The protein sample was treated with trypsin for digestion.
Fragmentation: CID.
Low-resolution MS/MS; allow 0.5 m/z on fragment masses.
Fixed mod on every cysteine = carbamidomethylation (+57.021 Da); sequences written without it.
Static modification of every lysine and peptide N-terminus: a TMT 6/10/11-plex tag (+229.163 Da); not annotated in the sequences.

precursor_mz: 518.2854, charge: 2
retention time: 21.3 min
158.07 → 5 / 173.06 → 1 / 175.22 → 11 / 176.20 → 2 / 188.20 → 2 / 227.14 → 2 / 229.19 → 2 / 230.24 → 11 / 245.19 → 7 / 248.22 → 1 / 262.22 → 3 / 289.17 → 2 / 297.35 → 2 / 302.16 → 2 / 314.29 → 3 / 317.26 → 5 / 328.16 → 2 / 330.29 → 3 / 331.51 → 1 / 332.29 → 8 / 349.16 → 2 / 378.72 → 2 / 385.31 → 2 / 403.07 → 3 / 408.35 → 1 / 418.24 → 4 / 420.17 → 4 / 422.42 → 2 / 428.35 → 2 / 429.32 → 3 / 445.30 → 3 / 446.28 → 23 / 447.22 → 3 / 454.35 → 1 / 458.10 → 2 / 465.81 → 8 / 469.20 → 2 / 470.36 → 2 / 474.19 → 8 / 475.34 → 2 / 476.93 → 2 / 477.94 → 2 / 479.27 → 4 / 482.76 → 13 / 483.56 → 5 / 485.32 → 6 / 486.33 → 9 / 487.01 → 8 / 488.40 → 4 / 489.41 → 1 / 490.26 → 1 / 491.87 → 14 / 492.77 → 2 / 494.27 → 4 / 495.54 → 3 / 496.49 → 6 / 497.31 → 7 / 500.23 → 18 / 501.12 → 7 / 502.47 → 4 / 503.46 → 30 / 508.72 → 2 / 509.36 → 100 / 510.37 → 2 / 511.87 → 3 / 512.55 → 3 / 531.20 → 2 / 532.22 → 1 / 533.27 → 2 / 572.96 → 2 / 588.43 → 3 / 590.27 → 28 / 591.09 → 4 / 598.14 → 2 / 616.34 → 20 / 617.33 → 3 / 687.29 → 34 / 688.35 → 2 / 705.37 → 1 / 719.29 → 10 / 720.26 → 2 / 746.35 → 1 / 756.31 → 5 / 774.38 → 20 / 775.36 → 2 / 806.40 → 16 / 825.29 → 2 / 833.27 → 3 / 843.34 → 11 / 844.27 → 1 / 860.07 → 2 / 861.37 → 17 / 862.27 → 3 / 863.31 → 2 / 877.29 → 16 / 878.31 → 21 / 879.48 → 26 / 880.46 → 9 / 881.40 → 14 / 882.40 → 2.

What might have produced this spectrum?
SEGLASSR (0.99)

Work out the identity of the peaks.
158.07: y1-NH3, 175.22: y1, 245.19: y2-NH3, 262.22: y2, 289.17: a1, 317.26: b1, 418.24: a2, 420.17: y4, 446.28: b2, 447.22: b2 isotope, 503.46: b3, 509.36: prec-H2O^2+, 590.27: y6, 591.09: y6 isotope, 616.34: b4, 617.33: b4 isotope, 687.29: b5, 688.35: b5 isotope, 719.29: y7, 720.26: y7 isotope, 756.31: b6-H2O, 774.38: b6, 775.36: b6 isotope, 843.34: b7-H2O, 844.27: b7-H2O isotope, 861.37: b7, 862.27: b7 isotope

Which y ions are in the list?
y1, y2, y4, y6 and y7.

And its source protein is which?
Armadillo repeat-containing X-linked protein 1 (Armcx1, Q9CX83), residues 405 to 412.

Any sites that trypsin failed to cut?
It has none.

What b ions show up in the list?
b1, b2, b3, b4, b5, b6 and b7.